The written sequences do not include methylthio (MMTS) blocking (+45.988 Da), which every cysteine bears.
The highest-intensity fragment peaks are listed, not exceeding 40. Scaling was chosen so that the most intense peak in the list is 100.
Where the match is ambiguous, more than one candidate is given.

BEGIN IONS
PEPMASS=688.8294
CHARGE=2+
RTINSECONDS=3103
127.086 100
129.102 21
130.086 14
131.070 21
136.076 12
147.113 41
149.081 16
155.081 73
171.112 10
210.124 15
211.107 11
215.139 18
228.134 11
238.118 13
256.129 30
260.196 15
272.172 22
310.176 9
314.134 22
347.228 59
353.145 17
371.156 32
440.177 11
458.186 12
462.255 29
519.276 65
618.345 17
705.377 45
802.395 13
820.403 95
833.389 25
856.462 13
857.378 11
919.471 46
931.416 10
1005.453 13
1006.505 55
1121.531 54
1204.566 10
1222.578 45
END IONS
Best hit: GPTDSVDSVGN(deam)SIK, 99%
Modifications: deamidation on N11
Error: -1.8 ppm
Share of listed intensity explained: 82%
Bonds covered: 12 of 13
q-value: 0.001
Source protein: Rhodanese domain-containing protein (AXG93_4295s1340, A0A176WAV0)
Residues: 343-356
Precursor neutral mass: 1375.644 Da
Fragment annotation: a2 (127.086), y1-18 (129.102), y1-17 (130.086), y1 (147.113), b2 (155.081), a3 (228.134), b3-18 (238.118), b3 (256.129), y2 (260.196), int PTD (314.134), y3 (347.228), b4-18 (353.145), b4 (371.156), b5-18 (440.177), b5 (458.186), y4 (462.255), y5 (519.276), y6 (618.345), y7 (705.377), y8-18 (802.395), y8 (820.403), y9 (919.471), y10 (1006.505), y11 (1121.531), y12-18 (1204.566), y12 (1222.578)

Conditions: The origin of the sample is Marchantia polymorpha. Protein digestion was performed with trypsin. Tandem mass spectra were obtained on Orbitrap Exploris 480 by means of HCD fragmentation.